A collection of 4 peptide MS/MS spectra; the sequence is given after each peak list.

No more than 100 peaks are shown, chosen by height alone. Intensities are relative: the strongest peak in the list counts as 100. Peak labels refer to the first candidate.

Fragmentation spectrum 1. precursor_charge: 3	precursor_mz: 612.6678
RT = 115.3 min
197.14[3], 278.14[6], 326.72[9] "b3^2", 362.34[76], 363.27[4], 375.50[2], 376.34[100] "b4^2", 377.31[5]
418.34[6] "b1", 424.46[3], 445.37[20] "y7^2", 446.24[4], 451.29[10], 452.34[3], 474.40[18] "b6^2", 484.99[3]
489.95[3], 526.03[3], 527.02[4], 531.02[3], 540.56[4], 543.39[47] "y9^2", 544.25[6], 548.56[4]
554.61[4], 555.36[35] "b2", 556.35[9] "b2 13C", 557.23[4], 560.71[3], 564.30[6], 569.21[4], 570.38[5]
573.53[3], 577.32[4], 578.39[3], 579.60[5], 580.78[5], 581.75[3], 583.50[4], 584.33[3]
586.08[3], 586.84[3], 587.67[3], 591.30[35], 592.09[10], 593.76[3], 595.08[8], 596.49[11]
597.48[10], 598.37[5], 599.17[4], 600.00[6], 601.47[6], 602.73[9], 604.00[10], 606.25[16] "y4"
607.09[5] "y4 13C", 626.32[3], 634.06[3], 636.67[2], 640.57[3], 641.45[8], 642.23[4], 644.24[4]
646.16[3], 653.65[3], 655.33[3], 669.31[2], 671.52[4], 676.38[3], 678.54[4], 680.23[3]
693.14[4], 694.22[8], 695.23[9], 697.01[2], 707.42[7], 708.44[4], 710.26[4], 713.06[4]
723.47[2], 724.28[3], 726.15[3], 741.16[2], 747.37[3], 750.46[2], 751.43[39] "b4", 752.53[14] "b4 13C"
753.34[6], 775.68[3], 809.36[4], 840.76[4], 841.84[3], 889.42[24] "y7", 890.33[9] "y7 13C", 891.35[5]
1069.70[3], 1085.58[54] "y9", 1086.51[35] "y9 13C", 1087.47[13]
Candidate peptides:
  [+304.2071]-LHPVPVPADWMNR (98%)
Precursor mass error: -1.2 ppm | Bonds covered: 6 of 12 | Order taken from the database: P5-V6, P7-D9, W10-R13

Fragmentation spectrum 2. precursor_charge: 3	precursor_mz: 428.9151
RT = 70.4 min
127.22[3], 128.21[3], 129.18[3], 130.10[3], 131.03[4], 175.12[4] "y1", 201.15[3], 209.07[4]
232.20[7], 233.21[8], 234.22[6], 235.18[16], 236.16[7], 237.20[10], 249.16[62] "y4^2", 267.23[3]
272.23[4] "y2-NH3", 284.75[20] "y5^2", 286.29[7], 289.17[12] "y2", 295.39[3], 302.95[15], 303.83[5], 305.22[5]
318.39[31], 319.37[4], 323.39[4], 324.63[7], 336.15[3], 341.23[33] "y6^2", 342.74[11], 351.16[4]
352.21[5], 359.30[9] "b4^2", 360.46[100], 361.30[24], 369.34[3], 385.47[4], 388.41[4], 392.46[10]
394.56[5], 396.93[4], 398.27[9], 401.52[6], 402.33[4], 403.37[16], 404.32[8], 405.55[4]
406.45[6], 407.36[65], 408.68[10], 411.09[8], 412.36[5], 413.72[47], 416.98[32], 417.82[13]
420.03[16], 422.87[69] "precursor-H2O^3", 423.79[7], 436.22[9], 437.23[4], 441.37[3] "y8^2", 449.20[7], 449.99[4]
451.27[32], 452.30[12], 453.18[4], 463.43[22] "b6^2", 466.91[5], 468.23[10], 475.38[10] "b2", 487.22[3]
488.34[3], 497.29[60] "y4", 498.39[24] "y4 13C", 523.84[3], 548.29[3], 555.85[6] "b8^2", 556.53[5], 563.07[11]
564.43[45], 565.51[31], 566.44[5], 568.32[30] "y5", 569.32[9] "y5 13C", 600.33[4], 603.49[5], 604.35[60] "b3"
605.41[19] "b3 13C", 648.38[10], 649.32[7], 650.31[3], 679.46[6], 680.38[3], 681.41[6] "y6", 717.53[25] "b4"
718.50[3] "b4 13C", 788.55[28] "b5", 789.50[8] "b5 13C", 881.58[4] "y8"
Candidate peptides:
  [+304.2071]-VAELAHANR (99%)
Precursor mass error: -2.8 ppm | Bonds covered: 8 of 8 | Order taken from the database: none

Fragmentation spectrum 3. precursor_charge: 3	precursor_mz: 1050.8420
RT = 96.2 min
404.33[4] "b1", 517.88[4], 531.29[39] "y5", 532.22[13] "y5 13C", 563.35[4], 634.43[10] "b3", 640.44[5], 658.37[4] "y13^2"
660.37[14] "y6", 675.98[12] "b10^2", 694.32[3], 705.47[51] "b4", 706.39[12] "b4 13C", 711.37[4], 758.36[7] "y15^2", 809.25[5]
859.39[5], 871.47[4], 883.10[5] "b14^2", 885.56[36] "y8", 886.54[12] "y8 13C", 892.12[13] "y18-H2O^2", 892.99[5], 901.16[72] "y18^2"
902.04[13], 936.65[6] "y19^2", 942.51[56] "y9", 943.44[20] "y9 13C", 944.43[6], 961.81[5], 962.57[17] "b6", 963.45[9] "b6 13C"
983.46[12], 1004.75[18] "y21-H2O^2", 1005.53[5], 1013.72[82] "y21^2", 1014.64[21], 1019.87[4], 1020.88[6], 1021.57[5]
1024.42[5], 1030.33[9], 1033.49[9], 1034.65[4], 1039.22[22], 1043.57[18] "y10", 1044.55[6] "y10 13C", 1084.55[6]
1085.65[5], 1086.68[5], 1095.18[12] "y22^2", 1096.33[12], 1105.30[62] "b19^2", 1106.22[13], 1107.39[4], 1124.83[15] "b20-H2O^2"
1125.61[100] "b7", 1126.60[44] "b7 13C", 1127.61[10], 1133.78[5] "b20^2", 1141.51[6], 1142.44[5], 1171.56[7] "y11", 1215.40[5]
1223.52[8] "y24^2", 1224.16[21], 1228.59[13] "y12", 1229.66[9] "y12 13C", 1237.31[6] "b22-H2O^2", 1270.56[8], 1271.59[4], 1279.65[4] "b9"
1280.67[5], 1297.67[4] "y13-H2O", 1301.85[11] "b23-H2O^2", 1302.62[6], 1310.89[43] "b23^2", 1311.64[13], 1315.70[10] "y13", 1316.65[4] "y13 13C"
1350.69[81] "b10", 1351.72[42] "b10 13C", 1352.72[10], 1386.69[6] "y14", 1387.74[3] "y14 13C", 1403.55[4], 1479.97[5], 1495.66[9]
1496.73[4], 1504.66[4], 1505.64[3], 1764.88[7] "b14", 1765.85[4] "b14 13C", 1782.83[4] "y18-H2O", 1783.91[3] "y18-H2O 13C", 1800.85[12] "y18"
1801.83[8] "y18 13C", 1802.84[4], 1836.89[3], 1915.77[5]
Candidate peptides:
  [+304.2071]-VTEAPC[+57.0215]YPGAPSTEASGQTGPQEPTSAR (99%)
Precursor mass error: +4.6 ppm | Bonds covered: 17 of 27 | Order taken from the database: T2-E3, P5-C6, P8-G9, P11-T13, P21-Q22, P24-R28

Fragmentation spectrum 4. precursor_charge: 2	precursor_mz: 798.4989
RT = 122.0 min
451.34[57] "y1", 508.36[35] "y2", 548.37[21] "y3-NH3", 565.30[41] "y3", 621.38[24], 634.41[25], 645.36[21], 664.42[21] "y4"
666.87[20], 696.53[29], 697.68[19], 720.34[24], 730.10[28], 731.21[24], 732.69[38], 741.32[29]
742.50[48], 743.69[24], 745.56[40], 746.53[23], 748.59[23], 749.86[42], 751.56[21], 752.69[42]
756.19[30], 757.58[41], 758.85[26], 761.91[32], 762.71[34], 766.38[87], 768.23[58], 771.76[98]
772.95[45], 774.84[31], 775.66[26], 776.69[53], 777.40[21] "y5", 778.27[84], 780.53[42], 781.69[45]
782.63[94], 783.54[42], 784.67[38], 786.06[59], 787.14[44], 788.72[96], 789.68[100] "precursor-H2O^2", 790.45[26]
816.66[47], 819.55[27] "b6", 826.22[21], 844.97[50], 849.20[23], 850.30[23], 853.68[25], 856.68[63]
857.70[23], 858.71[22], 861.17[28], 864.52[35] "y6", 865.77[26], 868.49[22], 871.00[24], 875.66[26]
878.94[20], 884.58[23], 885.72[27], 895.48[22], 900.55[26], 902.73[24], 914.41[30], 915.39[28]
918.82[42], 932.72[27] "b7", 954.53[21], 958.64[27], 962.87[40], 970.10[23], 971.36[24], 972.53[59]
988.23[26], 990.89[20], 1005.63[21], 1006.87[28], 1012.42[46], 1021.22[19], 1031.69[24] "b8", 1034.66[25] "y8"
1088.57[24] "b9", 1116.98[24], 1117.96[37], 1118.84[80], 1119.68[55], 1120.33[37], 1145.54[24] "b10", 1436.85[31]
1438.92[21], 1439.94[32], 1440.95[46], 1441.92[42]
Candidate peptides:
  [+304.2071]-SGLGLSIVGGK[+304.2071] (90%)
Precursor mass error: -4.4 ppm | Bonds covered: 7 of 10 | Order taken from the database: S1-L3, G4-L5

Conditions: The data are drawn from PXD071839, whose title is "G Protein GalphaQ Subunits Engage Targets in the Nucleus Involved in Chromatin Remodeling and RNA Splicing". Derived from Homo sapiens. Conditions of this sample: strain: HEK293A; material: cells; extract: streptavidin pulldown of biotinylated proteins; multiplexed conditions: Galphaq(Q209L)-TurboID, Galphaq(wild type)-TurboID, TurboID-CaaX control. The sample was digested using trypsin. Spectra from Orbitrap Fusion, fragmentation method CID. Expect fragment mass errors of up to 0.5 m/z.